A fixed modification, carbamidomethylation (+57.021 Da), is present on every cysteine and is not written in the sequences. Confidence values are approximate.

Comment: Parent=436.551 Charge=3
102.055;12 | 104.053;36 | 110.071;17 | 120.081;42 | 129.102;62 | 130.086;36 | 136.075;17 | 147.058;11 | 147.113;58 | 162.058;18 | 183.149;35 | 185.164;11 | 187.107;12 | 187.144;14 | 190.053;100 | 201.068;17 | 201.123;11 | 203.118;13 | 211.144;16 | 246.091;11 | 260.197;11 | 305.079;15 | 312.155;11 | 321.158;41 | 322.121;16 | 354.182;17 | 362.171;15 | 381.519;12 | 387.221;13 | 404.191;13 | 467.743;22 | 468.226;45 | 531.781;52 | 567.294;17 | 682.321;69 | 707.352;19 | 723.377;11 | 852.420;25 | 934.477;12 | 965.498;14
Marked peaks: y1 at 147.113, y5 at 723.377, y6 at 852.420, y7 at 965.498, y8++ at 531.781, b2 at 246.091, y1-H2O at 129.102, y1-NH3 at 130.086, E immonium at 102.055, M immonium at 104.053, Y immonium at 136.075
ID: MNPLEQYERK, secure, 99%
Modified residues: none; Formula: C56H90N16O18S; Monoisotopic mass: 1306.6340 Da; Matched intensity: 34%; Bonds covered: 5 of 9; Precursor neutral mass: 1306.631 Da; Stretches of unproven order: M1-N2, Q6-R9

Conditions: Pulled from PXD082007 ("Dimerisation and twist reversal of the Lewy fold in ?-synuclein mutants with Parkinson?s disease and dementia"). Sample from Homo sapiens. The sample: material: brain; extract: sarkosyl-insoluble fraction; method: label-free LC-MS/MS, Q Exactive Plus. The protease used was trypsin. The experiment used HCD for fragmentation.